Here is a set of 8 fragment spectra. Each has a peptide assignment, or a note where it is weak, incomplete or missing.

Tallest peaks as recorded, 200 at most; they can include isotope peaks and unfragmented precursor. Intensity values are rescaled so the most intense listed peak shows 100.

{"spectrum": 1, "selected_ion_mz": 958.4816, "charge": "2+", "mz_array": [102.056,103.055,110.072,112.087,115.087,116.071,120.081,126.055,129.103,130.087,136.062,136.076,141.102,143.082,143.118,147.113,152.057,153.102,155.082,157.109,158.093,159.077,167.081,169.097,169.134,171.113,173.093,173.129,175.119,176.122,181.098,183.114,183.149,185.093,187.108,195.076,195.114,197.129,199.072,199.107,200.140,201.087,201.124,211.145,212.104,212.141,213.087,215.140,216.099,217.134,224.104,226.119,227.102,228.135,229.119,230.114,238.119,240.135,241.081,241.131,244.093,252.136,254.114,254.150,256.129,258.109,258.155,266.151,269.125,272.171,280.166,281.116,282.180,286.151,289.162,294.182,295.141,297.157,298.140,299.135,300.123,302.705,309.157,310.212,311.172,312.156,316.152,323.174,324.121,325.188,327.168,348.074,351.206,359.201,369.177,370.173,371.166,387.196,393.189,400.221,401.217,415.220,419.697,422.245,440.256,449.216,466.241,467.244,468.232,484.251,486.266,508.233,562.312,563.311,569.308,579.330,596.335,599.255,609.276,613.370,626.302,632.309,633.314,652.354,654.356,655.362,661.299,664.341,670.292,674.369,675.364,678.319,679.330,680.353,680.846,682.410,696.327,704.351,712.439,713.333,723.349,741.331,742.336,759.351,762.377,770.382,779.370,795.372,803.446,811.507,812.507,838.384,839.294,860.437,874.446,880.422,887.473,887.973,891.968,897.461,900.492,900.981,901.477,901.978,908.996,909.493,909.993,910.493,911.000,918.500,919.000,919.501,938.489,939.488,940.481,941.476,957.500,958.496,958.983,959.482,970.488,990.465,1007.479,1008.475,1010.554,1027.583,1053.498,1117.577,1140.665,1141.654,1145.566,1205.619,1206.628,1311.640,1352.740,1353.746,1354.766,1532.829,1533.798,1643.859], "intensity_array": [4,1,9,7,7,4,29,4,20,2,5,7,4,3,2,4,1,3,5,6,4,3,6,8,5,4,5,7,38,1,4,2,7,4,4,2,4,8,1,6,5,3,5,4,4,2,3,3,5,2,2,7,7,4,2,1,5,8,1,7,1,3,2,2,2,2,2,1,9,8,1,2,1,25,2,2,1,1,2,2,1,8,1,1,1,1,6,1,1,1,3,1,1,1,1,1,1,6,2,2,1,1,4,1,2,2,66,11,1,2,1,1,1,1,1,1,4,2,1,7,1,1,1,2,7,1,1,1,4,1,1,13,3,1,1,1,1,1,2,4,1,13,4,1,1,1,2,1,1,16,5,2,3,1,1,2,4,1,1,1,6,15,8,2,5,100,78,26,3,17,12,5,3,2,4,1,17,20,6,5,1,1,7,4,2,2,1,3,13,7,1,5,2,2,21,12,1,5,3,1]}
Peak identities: 175.119 = y1, 613.370 = y5, 712.439 = y6, 811.507 = y7, 1027.583 = y9, 1140.665 = y10, 1352.740 = y12, 880.422 = y15^2, 286.151 = b2, 157.109 = y1-18, 158.093 = y1-17, 400.221 = y3-17, 596.335 = y5-17, 1010.554 = y9-17, 1532.829 = y14-98, 269.125 = b2-17, 466.241 = b4-98, 678.319 = b6-98, 1007.479 = b9-98, 1205.619 = b11-98, 1643.859 = b15-98, 258.155 = a2, 909.493 = p-98^2, 169.134 = int. VP-28, 185.093 = int. PD-28, 197.129 = int. VP, 199.107 = int. EP-28, 201.124 = int. DL-28, 213.087 = int. PD, 215.140 = int. LT, 227.102 = int. EP, 229.119 = int. DL, 298.140 = int. TDV-18, 310.212 = int. PVI, 316.152 = int. TDV, 415.220 = int. TDVV, 102.056 = imm(E), 112.087 = imm(R-17), 176.122 = y1+i, 467.244 = b4-98+i, 812.507 = y7+i, 909.993 = p-98^2+i, 910.493 = p-98^2+2i, 911.000 = p-98^2+3i, 1008.475 = b9-98+i, 1206.628 = b11-98+i, 1353.746 = y12+i
Proposed sequence: REPT(+79.97)PDLTDVVPVIER [almost certain, 99%]
Modifications: phosphorylation on T4; Molecular formula: C80H135N22O30P; Cleavages seen: 9 of 15

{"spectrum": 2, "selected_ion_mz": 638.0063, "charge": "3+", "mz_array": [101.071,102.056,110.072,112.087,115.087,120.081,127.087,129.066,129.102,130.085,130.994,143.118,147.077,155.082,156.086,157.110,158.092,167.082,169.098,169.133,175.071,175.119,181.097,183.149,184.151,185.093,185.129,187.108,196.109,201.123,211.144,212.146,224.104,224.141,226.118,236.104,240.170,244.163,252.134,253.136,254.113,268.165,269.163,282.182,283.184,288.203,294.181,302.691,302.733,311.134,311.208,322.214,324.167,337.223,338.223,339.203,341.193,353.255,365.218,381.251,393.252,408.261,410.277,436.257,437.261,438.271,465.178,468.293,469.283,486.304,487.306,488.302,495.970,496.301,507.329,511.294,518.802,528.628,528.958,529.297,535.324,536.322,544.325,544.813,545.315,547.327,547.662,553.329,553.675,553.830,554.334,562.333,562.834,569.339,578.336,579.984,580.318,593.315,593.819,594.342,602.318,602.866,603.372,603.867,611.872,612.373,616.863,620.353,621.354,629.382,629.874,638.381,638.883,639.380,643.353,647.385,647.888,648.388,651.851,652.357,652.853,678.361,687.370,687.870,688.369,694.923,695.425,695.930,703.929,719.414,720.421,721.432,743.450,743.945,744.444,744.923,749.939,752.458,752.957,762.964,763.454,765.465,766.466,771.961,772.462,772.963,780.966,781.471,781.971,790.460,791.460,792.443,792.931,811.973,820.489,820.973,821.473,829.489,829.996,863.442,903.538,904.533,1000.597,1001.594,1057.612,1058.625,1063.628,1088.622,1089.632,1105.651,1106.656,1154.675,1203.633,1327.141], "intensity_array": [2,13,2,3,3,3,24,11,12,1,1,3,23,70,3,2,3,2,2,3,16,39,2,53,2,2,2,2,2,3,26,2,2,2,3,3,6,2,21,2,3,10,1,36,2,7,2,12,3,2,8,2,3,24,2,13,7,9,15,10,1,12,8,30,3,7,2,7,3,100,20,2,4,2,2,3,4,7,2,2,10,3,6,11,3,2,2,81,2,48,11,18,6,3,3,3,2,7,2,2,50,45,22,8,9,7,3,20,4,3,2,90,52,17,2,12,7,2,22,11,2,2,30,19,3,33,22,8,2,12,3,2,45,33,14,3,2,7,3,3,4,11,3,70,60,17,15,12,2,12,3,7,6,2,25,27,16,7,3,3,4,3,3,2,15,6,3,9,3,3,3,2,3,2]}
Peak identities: 175.119 = y1, 288.203 = y2, 486.304 = y4, 863.442 = y7, 1203.633 = y10, 602.318 = y10^2, 651.851 = y11^2, 687.370 = y12^2, 792.443 = y14^2, 579.984 = y16^3, 175.071 = b2, 157.110 = y1-18, 158.092 = y1-17, 468.293 = y4-18, 469.283 = y4-17, 569.339 = y5-98, 765.465 = y7-98, 1105.651 = y10-98, 553.329 = y10-98^2, 593.315 = y10-18^2, 602.866 = y11-98^2, 678.361 = y12-18^2, 694.923 = y13-98^2, 743.450 = y14-98^2, 771.961 = y15-98^2, 820.489 = y16-98^2, 254.113 = b3-18, 311.134 = b4-18, 147.077 = a2, 127.087 = int. PG-28, 155.082 = int. PG, 167.082 = int. SP-18, 183.149 = int. PL-28, 185.093 = int. SP, 185.129 = int. LA, 211.144 = int. PL, 252.134 = int. PGP, 268.165 = int. GPL, 282.182 = int. PLA, 339.203 = int. GPLA, 341.193 = int. PSR, 365.218 = int. PGPL, 381.251 = int. PLAV, 436.257 = int. PGPLA, 535.324 = int. PGPLAV, 112.087 = imm(R-17), 156.086 = int. PG+i, 184.151 = int. PL-28+i, 212.146 = int. PL+i, 253.136 = int. PGP+i, 283.184 = int. PLA+i, 437.261 = int. PGPLA+i, 487.306 = y4+i, 553.830 = y10-98^2+i, 554.334 = y10-98^2+2i, 580.318 = y16^3+i, 593.819 = y10-18^2+i, 603.372 = y11-98^2+i, 652.357 = y11^2+i, 652.853 = y11^2+2i, 687.870 = y12^2+i, 688.369 = y12^2+2i, 695.425 = y13-98^2+i, 695.930 = y13-98^2+2i, 743.945 = y14-98^2+i, 744.444 = y14-98^2+2i, 766.466 = y7-98+i, 772.462 = y15-98^2+i, 772.963 = y15-98^2+2i, 1106.656 = y10-98+i
Proposed sequence: SSPGPLAVPSRPVT(+79.97)PTLR [almost certain, 98%]
Modifications: phosphorylation on T14; Molecular formula: C81H139N24O27P; Cleavages seen: 9 of 17

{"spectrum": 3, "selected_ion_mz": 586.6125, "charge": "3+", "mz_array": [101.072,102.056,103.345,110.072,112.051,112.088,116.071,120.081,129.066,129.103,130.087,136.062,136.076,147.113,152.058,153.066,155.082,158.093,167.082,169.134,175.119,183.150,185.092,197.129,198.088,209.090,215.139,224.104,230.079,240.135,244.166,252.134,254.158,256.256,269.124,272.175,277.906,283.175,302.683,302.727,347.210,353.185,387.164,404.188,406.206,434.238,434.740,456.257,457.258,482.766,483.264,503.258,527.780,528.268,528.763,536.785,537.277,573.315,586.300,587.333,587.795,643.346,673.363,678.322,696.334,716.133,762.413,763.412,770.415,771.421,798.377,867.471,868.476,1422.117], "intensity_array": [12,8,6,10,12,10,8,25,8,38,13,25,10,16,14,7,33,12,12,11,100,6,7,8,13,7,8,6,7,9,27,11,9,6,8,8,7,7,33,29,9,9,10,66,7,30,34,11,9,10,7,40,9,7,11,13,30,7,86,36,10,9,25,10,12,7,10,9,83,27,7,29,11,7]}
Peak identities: 175.119 = y1, 404.188 = y4, 503.258 = y5, 252.134 = y5^2, 673.363 = y7, 770.415 = y8, 867.471 = y9, 434.238 = y9^2, 482.766 = y10^2, 158.093 = y1-17, 387.164 = y4-17, 798.377 = y16-18^2, 240.135 = b3-18, 696.334 = b8-98, 230.079 = int. GGD, 112.088 = imm(R-17), 483.264 = y10^2+i, 771.421 = y8+i, 868.476 = y9+i
Proposed sequence: GSLTNS(+79.97)PGPPPGLVGGDR [more likely than not, 80%]; or GS(+79.97)LTNSPGPPPGLVGGDR [less likely, 5%]
Too few site-determining ions to place the modification firmly.

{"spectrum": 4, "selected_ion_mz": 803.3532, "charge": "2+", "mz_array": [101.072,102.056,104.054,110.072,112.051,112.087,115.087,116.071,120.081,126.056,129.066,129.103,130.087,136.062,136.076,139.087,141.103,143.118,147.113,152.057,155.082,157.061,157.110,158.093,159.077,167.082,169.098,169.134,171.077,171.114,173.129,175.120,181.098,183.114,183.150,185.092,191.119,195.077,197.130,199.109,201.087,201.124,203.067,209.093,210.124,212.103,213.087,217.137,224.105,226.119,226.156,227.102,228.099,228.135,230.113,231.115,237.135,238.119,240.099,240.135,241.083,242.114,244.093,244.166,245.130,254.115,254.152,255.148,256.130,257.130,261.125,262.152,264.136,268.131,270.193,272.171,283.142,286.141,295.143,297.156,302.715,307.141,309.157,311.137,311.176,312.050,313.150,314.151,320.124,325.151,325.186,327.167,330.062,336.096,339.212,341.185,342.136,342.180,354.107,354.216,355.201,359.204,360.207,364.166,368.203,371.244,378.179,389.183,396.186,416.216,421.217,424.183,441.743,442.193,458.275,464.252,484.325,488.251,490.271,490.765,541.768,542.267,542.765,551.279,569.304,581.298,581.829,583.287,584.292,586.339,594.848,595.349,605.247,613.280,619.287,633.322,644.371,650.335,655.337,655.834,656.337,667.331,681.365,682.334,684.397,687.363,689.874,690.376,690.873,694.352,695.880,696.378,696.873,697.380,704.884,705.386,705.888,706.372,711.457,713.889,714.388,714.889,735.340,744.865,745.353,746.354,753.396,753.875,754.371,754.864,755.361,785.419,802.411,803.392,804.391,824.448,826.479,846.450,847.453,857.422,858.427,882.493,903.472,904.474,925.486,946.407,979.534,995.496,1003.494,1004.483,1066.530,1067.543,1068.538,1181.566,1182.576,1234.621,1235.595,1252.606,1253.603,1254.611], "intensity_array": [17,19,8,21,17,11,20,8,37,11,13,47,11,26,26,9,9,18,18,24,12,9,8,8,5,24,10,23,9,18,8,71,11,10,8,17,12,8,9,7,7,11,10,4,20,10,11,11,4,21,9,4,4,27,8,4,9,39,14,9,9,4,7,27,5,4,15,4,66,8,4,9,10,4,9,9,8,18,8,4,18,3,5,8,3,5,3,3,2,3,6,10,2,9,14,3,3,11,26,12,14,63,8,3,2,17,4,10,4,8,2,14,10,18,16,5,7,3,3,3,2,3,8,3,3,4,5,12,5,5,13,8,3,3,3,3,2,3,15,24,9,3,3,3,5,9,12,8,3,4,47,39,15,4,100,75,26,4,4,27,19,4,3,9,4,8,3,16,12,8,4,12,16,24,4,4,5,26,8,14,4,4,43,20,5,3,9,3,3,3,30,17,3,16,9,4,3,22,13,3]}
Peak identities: 175.120 = y1, 262.152 = y2, 359.204 = y3, 458.275 = y4, 586.339 = y5, 846.450 = y7, 903.472 = y8, 1066.530 = y9, 1181.566 = y10, 1252.606 = y11, 354.107 = b3, 157.110 = y1-18, 158.093 = y1-17, 342.180 = y3-17, 569.304 = y5-17, 667.331 = y12-18^2, 157.061 = b2-98, 256.130 = b3-98, 336.096 = b3-18, 327.167 = b4-98, 442.193 = b5-98, 286.141 = int. VAD, 325.186 = int. QVP, 389.183 = int. PYQ, 488.251 = int. PYQV, 101.072 = imm(Q), 112.087 = imm(R-17), 136.076 = imm(Y), 360.207 = y3+i, 847.453 = y7+i, 904.474 = y8+i, 1182.576 = y10+i, 1253.603 = y11+i, 1254.611 = y11+2i
Proposed sequence: SS(+79.97)VADYGPYQVPSR [about even, 55%]; or S(+79.97)SVADYGPYQVPSR [about even, 45%]
Too few site-determining ions to place the modification firmly.

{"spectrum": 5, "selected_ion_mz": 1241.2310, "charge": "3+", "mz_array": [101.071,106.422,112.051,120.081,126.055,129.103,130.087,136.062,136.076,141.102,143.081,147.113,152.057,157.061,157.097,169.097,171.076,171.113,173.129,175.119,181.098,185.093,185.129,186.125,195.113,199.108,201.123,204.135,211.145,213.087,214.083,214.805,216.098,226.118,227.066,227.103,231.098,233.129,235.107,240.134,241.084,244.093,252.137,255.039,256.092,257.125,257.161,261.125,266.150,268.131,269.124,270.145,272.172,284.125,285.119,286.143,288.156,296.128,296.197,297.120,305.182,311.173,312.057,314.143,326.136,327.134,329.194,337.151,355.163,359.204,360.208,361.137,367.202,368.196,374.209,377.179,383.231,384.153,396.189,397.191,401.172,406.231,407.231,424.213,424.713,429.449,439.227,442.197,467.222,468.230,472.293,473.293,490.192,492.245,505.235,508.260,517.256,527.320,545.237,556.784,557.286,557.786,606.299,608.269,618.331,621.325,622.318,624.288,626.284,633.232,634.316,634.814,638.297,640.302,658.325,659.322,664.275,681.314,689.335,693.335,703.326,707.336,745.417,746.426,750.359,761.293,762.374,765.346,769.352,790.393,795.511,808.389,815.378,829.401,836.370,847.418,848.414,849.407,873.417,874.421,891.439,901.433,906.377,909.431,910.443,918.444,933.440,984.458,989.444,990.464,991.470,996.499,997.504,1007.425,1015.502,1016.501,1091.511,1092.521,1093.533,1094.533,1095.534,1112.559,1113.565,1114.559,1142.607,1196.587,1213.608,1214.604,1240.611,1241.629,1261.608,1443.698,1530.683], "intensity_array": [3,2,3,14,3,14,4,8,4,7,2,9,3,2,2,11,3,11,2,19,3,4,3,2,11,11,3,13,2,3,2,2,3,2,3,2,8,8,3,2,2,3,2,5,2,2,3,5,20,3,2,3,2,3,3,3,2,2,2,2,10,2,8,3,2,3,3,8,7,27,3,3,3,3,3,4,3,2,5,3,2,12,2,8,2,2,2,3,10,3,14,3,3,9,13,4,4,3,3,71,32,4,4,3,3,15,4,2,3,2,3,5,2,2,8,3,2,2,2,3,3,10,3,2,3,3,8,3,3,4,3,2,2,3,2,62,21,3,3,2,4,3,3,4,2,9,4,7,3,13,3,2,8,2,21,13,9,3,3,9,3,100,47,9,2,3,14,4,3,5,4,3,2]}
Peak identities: 147.113 = y1, 204.135 = y2, 305.182 = y3, 406.231 = y4, 621.325 = y6, 750.359 = y7, 847.418 = y8, 424.213 = y8^2, 918.444 = y9, 1015.502 = y10, 508.260 = y10^2, 1112.559 = y11, 556.784 = y11^2, 1213.608 = y12, 1443.698 = y14, 185.129 = b2, 383.231 = b4, 129.103 = y1-18, 130.087 = y1-17, 186.125 = y2-18, 288.156 = y3-17, 829.401 = y8-18, 901.433 = y9-17, 997.504 = y10-18, 1196.587 = y12-17, 989.444 = b10-18, 141.102 = int. PA-28, 169.097 = int. PA, 171.113 = int. PT-28, 173.129 = int. SL-28, 181.098 = int. PT-18, 195.113 = int. PP, 199.108 = int. PT, 201.123 = int. SL, 211.145 = int. LP, 213.087 = int. TE-18, 216.098 = int. SQ, 227.103 = int. PE, 231.098 = int. TE, 235.107 = int. FS, 252.137 = int. PTA-18, 255.039 = int. SS(+79.97), 266.150 = int. PPA, 268.131 = int. PTS-18, 270.145 = int. PTA, 286.143 = int. PTS, 361.137 = int. SSAD, 442.197 = int. PESQ, 492.245 = int. PPAPE, 101.071 = imm(Q), 120.081 = imm(F), 407.231 = y4+i, 424.713 = y8^2+i, 557.286 = y11^2+i, 557.786 = y11^2+2i, 848.414 = y8+i, 1016.501 = y10+i, 1113.565 = y11+i, 1114.559 = y11+2i, 1214.604 = y12+i
Proposed sequence: ALPTSS(+79.97)PTATTTTSSADFSSSLSTETPPAPESQTTGK [about even, 40%]; or ALPTS(+79.97)SPTATTTTSSADFSSSLSTETPPAPESQTTGK [less likely, 10%]; or ALPTSSPTATTTTSSADFSSSLS(+79.97)TETPPAPESQTTGK [less likely, 5%]; or ALPTSSPT(+79.97)ATTTTSSADFSSSLSTETPPAPESQTTGK [less likely, 5%]
Too few site-determining ions to place the modification firmly.

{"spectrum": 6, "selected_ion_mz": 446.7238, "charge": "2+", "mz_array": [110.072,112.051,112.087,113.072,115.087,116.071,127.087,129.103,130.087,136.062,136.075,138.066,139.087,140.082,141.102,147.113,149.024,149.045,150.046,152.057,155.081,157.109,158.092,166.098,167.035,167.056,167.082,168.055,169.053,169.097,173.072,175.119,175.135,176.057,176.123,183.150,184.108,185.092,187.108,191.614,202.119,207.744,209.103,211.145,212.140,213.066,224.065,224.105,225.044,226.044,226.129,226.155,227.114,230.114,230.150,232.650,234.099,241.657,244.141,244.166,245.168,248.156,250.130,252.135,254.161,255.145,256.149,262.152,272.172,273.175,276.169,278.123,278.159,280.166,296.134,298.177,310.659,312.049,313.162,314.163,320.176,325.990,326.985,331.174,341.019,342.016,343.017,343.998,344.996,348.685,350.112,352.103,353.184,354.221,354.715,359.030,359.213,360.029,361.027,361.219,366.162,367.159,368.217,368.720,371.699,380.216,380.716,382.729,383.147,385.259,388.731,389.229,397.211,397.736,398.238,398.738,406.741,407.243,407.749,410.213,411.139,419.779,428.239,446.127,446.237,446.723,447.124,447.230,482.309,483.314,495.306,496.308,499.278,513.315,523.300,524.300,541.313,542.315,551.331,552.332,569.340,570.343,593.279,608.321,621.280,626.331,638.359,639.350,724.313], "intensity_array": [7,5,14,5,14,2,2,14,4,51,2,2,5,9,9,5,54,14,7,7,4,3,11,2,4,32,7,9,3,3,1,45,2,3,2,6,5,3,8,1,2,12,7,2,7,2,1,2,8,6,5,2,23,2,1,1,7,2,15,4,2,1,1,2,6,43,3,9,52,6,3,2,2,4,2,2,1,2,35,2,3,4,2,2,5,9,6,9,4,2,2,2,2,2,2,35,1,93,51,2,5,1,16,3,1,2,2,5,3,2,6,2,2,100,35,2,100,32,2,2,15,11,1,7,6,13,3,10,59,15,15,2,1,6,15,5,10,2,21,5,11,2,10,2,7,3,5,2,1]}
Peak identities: 175.119 = y1, 272.172 = y2, 385.259 = y3, 482.309 = y4, 241.657 = y4^2, 244.141 = b2, 411.139 = b3, 621.280 = b5, 157.109 = y1-18, 158.092 = y1-17, 254.161 = y2-18, 255.145 = y2-17, 551.331 = y5-98, 276.169 = y5-98^2, 354.221 = y6-98^2, 226.129 = b2-18, 227.114 = b2-17, 313.162 = b3-98, 410.213 = b4-98, 523.300 = b5-98, 262.152 = b5-98^2, 383.147 = a3, 593.279 = a5, 397.736 = p-98^2, 446.723 = p^2, 112.087 = imm(R-17), 176.123 = y1+i, 256.149 = y2-17+i, 273.175 = y2+i, 314.163 = b3-98+i, 398.238 = p-98^2+i, 398.738 = p-98^2+2i, 483.314 = y4+i, 524.300 = b5-98+i, 552.332 = y5-98+i
Proposed sequence: SRS(+79.97)PLPR [almost certain, 99%]
Modifications: phosphorylation on S3; Molecular formula: C34H62N13O13P; Cleavages seen: 5 of 6

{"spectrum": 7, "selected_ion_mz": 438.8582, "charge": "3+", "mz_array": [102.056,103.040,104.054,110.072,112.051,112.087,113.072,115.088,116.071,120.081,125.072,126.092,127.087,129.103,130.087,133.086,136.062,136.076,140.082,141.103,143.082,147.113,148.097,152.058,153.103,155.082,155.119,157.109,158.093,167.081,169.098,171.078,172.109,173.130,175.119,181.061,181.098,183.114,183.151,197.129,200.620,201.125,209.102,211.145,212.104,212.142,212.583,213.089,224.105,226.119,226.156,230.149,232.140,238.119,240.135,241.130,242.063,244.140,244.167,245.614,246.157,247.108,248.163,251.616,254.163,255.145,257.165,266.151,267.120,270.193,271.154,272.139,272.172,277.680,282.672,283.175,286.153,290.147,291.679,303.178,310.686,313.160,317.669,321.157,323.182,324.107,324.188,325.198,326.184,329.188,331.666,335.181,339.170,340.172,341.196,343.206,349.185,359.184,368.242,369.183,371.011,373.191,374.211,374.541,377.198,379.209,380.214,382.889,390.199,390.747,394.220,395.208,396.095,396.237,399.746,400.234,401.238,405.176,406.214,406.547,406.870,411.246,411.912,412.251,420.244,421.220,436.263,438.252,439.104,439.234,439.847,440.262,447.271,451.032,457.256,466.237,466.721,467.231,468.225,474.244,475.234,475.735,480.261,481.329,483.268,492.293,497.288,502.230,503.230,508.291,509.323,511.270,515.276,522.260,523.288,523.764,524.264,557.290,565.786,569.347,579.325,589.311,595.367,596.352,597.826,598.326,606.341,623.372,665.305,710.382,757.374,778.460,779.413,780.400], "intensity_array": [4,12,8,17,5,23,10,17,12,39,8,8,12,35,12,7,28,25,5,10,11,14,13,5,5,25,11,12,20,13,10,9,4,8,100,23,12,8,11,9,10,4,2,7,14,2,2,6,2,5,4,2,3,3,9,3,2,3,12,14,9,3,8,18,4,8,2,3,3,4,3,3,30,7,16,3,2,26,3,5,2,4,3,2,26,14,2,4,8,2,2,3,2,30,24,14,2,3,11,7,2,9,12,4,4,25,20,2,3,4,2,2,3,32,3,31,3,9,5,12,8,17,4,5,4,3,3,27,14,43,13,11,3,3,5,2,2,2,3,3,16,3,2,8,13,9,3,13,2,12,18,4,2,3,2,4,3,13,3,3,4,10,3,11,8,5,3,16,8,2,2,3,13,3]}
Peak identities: 175.119 = y1, 290.147 = y2, 405.176 = y3, 502.230 = y4, 251.616 = y4^2, 475.234 = y8^2, 523.764 = y9^2, 157.109 = y1-18, 158.093 = y1-17, 272.139 = y2-18, 466.237 = y8-18^2, 466.721 = y8-17^2, 171.078 = b2-98, 110.072 = imm(H), 112.087 = imm(R-17), 475.735 = y8^2+i, 503.230 = y4+i, 524.264 = y9^2+i
Proposed sequence: ST(+79.97)PPRGHPDDR [more likely than not, 70%]; or S(+79.97)TPPRGHPDDR [less likely, 25%]
Too few site-determining ions to place the modification firmly.

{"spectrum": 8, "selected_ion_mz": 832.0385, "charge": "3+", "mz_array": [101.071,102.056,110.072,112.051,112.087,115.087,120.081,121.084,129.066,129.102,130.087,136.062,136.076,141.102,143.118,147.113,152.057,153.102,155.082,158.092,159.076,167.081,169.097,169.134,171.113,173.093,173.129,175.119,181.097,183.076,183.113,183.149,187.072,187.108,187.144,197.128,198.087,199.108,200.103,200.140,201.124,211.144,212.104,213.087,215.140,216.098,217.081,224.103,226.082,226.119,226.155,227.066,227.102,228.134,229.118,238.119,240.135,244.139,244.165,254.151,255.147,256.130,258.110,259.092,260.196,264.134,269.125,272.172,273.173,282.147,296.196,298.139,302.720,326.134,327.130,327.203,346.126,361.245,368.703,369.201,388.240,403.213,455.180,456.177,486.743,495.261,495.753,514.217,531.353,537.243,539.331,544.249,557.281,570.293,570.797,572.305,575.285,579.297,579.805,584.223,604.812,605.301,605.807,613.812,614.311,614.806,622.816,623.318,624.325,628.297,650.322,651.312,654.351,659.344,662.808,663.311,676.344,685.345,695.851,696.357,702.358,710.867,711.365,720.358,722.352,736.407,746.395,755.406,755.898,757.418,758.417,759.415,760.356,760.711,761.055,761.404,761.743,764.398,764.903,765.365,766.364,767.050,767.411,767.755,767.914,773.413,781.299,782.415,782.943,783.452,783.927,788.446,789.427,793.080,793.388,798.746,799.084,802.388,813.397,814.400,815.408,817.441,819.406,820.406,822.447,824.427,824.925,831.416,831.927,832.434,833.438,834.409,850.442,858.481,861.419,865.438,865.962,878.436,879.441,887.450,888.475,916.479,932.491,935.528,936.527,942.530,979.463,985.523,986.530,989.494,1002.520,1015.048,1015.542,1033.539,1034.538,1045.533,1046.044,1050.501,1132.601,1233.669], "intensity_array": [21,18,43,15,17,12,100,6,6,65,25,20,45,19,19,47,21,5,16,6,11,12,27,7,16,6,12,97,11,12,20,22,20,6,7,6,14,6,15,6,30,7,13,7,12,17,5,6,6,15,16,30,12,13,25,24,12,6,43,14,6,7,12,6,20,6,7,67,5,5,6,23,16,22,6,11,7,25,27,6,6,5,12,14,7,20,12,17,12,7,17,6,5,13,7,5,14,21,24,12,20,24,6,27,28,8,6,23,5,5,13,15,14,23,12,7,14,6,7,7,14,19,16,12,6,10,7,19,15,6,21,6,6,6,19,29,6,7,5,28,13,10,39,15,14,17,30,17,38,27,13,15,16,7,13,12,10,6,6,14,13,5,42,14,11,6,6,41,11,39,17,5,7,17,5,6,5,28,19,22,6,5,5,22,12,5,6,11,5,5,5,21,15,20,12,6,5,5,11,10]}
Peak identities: 175.119 = y1, 388.240 = y3, 736.407 = y6, 368.703 = y6^2, 544.249 = y9^2, 628.297 = y11^2, 229.118 = b2, 651.312 = b6, 765.365 = b7, 878.436 = b8, 158.092 = y1-17, 403.213 = y7-98^2, 989.494 = y9-98, 495.261 = y9-98^2, 579.297 = y11-98^2, 662.808 = y12-98^2, 861.419 = b8-17, 201.124 = a2, 623.318 = a6, 850.442 = a8, 110.072 = imm(H), 112.087 = imm(R-17), 369.201 = y6^2+i, 624.325 = a6+i, 663.311 = y12-98^2+i, 766.364 = b7+i, 879.441 = b8+i
Proposed sequence: LDLDGHNLPPS(+79.97)PAPSS(+79.97)PHNGRR [about even, 60%]; or LDLDGHNLPPS(+79.97)PAPS(+79.97)SPHNGRR [less likely, 20%]; or LDLDGHNLPPSPAPS(+79.97)S(+79.97)PHNGRR [less likely, 5%]
Too few site-determining ions to place the modification firmly.

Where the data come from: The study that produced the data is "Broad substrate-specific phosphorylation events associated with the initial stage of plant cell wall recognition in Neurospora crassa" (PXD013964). Material from Neurospora crassa was analysed. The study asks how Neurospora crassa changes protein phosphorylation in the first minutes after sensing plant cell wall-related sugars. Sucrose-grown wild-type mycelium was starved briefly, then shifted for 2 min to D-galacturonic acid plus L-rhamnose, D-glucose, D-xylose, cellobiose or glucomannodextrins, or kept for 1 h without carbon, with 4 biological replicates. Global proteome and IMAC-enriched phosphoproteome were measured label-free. The enzyme used for digestion was trypsin. Which instrument? Q Exactive.